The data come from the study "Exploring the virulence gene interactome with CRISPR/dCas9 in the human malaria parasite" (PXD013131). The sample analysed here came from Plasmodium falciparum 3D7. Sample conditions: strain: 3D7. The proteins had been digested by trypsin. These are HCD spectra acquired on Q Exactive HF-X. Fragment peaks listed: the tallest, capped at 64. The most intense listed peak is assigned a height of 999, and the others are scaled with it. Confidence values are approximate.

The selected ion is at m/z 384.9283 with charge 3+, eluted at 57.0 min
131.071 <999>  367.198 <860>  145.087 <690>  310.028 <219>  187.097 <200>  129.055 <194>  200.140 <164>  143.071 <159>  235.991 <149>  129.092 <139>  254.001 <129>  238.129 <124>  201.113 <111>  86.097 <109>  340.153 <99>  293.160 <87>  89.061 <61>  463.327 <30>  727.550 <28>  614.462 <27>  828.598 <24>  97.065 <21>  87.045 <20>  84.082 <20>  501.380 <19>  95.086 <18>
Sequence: NLPTILLLKK (fairly high, 90%)
Precursor mass error: -1.0 ppm | Protein: Thioredoxin-like mero protein (PF3D7_1104400, Q8IIV8) | Position in protein: 218-227 | Species: Plasmodium falciparum | Observed mass: 1151.763 Da | Order not shown by the fragments: N1-L2, L7-K10
Peak labels:
ion	m/z
y4	501.380
y5	614.462
y6	727.550
y7	828.598
y8²⁺	463.327
a2	200.140
imm. K-NH3	84.082
imm. L/I	86.097